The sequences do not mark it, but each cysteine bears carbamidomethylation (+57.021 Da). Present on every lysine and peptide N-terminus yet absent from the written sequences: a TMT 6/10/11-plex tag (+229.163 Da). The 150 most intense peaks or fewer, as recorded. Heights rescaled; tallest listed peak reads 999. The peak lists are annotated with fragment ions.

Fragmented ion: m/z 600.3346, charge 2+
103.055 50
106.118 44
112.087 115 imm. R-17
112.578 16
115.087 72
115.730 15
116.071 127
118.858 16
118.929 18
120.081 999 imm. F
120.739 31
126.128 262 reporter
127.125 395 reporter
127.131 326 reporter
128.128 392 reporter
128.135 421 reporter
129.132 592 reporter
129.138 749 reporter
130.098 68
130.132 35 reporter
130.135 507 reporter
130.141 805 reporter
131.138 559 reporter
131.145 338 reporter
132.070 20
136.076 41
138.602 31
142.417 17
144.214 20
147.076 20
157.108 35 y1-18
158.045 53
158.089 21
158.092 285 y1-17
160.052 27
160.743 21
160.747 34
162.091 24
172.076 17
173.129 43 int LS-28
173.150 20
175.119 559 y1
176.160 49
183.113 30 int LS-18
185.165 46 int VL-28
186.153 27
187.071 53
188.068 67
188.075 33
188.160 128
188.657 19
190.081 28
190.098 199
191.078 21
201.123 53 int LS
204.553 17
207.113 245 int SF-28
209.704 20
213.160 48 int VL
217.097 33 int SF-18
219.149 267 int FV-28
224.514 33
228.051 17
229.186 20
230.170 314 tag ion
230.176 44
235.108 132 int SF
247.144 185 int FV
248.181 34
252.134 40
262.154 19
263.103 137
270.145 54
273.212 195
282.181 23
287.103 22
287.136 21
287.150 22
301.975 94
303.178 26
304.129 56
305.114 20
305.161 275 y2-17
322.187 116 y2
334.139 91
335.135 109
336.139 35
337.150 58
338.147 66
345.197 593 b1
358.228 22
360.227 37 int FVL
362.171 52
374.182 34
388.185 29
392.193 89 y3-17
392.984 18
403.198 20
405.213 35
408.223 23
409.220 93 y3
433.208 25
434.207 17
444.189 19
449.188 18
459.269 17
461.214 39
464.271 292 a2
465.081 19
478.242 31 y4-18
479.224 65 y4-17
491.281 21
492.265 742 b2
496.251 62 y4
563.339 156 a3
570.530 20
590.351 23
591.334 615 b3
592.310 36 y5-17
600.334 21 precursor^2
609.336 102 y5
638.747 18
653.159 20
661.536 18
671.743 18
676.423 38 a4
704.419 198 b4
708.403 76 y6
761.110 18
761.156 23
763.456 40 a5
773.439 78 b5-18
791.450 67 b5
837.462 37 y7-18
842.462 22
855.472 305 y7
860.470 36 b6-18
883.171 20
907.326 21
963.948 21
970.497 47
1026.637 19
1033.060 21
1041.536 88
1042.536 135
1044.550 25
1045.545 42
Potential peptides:
- DFVLSSFR - secure
Theoretical neutral mass: 1198.6549 Da | Precursor mass error: -0.2 ppm | Share of listed intensity explained: 78% | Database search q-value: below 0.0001 | Measured neutral mass: 1198.655 Da | Order not shown by the fragments: none

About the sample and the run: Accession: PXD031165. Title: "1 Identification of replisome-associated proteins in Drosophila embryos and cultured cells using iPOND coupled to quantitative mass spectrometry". Derived from Drosophila melanogaster. Sample conditions: material: whole embryos; time: 3-5 h after egg laying (post-MZT); extract: iPOND streptavidin pull-down of EdU-labelled nascent chromatin; multiplexed conditions: EdU pulse and thymidine chase replicates. The protease here was trypsin. Fragmentation was carried out by HCD.